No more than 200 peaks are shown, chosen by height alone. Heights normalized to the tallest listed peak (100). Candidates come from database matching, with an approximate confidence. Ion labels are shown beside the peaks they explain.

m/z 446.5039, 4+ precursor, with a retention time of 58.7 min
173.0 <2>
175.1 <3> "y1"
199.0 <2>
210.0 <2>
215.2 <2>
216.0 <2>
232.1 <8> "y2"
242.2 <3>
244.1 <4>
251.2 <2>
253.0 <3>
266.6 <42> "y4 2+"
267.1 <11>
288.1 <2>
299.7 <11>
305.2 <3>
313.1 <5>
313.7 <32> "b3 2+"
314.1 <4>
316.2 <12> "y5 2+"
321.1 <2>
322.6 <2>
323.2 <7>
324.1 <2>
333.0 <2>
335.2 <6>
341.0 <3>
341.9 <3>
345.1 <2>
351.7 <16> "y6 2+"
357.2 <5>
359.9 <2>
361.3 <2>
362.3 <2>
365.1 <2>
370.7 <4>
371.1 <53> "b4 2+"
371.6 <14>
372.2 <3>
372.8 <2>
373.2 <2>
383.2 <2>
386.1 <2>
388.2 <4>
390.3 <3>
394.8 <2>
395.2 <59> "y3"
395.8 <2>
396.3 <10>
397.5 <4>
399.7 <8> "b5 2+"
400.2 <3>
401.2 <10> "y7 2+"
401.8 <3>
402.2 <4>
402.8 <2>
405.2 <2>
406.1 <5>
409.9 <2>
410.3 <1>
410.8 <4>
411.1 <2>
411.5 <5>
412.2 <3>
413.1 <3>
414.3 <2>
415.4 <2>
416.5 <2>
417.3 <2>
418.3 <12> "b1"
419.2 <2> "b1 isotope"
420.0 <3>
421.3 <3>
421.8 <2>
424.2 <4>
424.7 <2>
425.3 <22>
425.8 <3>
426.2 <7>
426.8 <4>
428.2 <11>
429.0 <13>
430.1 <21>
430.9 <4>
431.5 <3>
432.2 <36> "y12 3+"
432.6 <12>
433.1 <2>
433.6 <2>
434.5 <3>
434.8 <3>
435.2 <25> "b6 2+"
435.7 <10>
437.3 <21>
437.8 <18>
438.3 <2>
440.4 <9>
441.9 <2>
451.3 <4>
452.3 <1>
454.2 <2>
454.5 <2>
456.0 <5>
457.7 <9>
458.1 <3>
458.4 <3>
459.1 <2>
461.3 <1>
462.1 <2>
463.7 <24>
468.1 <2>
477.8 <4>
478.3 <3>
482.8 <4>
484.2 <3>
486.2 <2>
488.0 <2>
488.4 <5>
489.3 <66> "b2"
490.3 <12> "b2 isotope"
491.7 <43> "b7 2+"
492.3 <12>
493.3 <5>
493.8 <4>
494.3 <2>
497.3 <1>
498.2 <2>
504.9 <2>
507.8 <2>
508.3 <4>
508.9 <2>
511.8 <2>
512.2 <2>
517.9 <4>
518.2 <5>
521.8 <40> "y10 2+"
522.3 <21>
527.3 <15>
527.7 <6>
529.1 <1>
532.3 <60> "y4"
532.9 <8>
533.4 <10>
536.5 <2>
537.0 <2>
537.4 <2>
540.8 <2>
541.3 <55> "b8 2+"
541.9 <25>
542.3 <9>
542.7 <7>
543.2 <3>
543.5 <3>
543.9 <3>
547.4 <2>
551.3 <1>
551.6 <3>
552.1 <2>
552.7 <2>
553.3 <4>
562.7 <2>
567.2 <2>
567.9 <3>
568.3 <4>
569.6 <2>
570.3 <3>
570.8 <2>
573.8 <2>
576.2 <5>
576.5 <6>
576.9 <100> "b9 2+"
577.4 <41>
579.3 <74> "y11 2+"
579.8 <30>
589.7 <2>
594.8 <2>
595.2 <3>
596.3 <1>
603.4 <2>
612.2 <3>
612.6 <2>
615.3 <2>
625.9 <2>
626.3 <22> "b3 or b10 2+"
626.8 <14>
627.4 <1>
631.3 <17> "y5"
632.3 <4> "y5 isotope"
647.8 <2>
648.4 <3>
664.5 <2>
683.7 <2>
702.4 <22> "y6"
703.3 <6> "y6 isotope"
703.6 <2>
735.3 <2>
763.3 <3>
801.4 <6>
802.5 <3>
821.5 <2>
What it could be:
#1 [TMTpro]-LAHDGALVAVHYGR [99%]
Mods: a TMTpro tag on the N-terminus
Molecular formula: C74[13C]7H128N22[15N]2O21
Monoisotopic mass: 1781.9861 Da
Error: +0.2 ppm
Intensity explained: 51%
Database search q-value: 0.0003
Observed mass: 1781.986 Da
Order not shown by the fragments: none

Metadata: The sample analysed here came from Streptomyces formicae. Sample details: material: whole-cell biomass; medium: SFM agar; time: 5 days growth. Protease: trypsin. Instrument = Orbitrap Eclipse; fragmentation = CID. Fragment m/z values are accurate only to about 0.5.